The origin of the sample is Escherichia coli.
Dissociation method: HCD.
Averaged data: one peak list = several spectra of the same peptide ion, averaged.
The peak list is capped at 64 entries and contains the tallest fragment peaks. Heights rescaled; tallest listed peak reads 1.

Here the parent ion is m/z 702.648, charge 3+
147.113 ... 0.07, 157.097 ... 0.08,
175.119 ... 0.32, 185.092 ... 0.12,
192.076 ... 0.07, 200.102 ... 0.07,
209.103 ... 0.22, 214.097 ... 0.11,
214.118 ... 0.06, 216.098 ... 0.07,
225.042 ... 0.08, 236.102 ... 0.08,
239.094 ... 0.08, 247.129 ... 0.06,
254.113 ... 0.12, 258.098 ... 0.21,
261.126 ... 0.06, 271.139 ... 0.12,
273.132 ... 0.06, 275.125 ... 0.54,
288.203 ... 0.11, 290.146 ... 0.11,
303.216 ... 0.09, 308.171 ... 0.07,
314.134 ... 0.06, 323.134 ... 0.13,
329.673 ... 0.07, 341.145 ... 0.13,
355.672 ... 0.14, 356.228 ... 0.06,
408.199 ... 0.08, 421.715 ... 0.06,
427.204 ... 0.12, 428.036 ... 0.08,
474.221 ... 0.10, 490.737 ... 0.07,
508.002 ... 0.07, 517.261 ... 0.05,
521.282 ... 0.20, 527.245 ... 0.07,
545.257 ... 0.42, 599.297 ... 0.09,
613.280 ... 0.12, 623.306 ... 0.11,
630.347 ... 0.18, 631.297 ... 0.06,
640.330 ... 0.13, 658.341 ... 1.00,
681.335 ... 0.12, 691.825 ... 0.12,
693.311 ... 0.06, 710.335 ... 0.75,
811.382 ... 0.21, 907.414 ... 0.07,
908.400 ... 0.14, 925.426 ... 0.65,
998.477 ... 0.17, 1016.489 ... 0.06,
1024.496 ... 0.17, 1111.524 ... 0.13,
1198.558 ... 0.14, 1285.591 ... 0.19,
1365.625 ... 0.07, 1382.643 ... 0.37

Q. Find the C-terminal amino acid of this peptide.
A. It is arginine (R).

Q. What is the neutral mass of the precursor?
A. By the relation M = (m/z − 1.00728) × 3, M is 2104.922 Da.

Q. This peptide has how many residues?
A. 19 residues.

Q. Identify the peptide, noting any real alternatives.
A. H(ph)HGGAALPSSSVNTPWHDR (99%)

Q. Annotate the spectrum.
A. 175.119: y1+ | 200.102: int. GAA | 290.146: y2+ | 355.672: y5++ | 427.204: y3+ | 613.280: y4+ | 691.825: y12++ | 693.311: y5-NH3+ | 710.335: y5+ | 811.382: y6+ | 907.414: y7-H2O+ | 925.426: y7+ | 1024.496: y8+ | 1111.524: y9+ | 1198.558: y10+ | 1285.591: y11+ | 1365.625: y12-NH3+ | 1382.643: y12+

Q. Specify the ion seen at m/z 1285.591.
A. The annotation at m/z 1285.591 is y11+, which stands for the last 11 residues (SSSVNTPWHDR), charge 1+.